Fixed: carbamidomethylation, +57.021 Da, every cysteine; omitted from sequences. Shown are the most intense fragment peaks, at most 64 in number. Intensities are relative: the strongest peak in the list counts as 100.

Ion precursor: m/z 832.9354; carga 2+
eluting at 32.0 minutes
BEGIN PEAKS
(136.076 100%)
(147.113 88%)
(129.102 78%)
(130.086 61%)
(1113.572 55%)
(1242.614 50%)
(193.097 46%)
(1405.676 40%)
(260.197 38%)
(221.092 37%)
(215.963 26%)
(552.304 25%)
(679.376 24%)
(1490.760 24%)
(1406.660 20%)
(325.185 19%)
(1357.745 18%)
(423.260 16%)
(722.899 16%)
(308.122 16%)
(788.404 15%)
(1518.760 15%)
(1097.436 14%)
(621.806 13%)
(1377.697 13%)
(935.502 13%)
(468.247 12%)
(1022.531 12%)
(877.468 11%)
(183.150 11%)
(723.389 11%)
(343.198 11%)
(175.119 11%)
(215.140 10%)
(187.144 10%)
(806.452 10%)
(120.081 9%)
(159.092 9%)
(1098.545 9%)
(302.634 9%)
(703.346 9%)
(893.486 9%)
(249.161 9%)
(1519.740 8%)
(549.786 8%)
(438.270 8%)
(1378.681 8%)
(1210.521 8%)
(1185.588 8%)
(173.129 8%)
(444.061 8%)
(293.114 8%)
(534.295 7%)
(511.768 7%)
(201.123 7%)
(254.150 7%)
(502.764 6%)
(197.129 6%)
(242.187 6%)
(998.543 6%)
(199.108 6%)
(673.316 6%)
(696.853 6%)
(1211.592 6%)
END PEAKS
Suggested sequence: GYSPLNRPLDEYIK (secure)
Modified residues: none
Mass error: -0.4 ppm
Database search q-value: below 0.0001
Protein match: Dyskeratosis congenita 1 dyskerin (EmuJ_000063500, A0A087VX70)
Position in protein: 62-75
Organism: Echinococcus multilocularis
Neutral mass: 1663.856 Da
Residues the ladder does not order: G1-Y2, P4-R7, P8-L9
Annotation: 136.076 (immonium Y) | 147.113 (y1) | 129.102 (y1-H2O) | 130.086 (y1-NH3) | 1113.572 (b10) | 1242.614 (b11) | 193.097 (a2) | 1405.676 (b12) | 260.197 (y2) | 221.092 (b2) | 552.304 (y4) | 679.376 (y11++) | 1490.760 (a13) | 325.185 (internal PLN) | 1357.745 (y11) | 423.260 (y3) | 722.899 (y12++) | 308.122 (b3) | 788.404 (b7) | 1518.760 (b13) | 621.806 (b11++) | 877.468 (y7) | 703.346 (b12++) | 293.114 (internal EY) | 534.295 (y4-H2O) | 242.187 (y2-H2O) | 998.543 (b9)

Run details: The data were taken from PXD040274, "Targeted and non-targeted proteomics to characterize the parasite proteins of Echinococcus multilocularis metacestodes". Species of origin: Echinococcus multilocularis. Recorded for this sample: material: metacestode vesicle tissue; method: nanoLC C18, Q Exactive, data-dependent label-free. Enzymatic digestion was performed using trypsin. Fragmentation method: HCD.